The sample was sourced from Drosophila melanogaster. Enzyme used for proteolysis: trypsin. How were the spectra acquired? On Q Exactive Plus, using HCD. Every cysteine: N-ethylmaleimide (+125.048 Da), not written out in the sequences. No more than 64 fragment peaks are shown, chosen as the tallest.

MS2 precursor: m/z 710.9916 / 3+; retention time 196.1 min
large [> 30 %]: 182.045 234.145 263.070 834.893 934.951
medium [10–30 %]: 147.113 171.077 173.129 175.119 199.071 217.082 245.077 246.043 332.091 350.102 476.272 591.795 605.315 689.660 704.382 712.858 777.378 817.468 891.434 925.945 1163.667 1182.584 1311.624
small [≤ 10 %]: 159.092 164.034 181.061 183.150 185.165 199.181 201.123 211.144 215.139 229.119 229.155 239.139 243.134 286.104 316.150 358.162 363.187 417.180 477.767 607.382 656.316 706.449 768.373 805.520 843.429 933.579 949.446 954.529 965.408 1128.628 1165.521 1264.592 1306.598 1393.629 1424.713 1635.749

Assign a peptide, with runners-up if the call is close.
DM(ox)SIDELECHLVELESK - almost certain, 99%

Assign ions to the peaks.
147.113 y1 | 234.145 y2 | 363.187 y3 | 476.272 y4 | 605.315 y5 | 704.382 y6 | 817.468 y7 | 954.529 y8 | 477.767 y8(2+) | 1182.584 y9 | 591.795 y9(2+) | 1311.624 y10 | 656.316 y10(2+) | 1424.713 y11 | 712.858 y11(2+) | 777.378 y12(2+) | 834.893 y13(2+) | 891.434 y14(2+) | 934.951 y15(2+) | 263.070 b2 | 350.102 b3 | 768.373 y12-H2O(2+) | 925.945 y15-H2O(2+) | 199.071 b2-CH4SO | 286.104 b3-CH4SO | 332.091 b3-H2O | 689.660 precursor-CH4SO(3+) | 173.129 int SI-CO | 201.123 int SI | 215.139 int EL-CO | 217.082 int ES | 229.119 int ID | 243.134 int EL | 245.077 int DE | 316.150 int SID | 358.162 int IDE

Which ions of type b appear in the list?
b2 and b3.